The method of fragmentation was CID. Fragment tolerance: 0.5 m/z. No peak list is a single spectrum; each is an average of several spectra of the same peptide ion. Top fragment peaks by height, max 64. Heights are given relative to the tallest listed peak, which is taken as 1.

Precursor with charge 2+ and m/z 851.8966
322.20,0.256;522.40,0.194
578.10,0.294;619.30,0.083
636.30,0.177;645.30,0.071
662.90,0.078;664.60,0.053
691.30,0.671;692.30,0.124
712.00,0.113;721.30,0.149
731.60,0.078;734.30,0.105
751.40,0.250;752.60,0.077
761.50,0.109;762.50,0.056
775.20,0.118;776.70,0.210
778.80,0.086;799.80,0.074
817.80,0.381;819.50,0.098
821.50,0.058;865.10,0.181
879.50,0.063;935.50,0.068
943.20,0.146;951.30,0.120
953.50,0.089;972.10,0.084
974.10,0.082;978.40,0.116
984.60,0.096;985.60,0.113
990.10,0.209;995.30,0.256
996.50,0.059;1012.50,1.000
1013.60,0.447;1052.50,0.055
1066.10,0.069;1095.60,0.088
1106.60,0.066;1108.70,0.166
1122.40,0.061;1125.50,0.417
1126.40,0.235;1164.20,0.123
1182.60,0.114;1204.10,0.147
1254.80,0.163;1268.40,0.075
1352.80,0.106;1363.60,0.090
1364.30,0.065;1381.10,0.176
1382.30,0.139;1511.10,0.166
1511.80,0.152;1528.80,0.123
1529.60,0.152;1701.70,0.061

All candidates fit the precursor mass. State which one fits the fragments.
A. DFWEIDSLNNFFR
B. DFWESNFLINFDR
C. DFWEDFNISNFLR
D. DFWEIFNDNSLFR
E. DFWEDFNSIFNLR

Chosen: D (DFWEIFNDNSLFR).

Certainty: secure
Matched peaks:
y2: 322.20
y4: 522.40
y5: 636.30
y6: 751.40
y8: 1012.50
y9: 1125.50
y10: 1254.80
b4: 578.10
b5: 691.30
b10: 1268.40
b12: 1528.80
y6-17: 734.30
y11-18(2+): 712.00
b7-17: 935.50
b11-18: 1363.60
b5 iso1: 692.30
y6 iso1: 752.60
y8 iso1: 1013.60
y9 iso1: 1126.40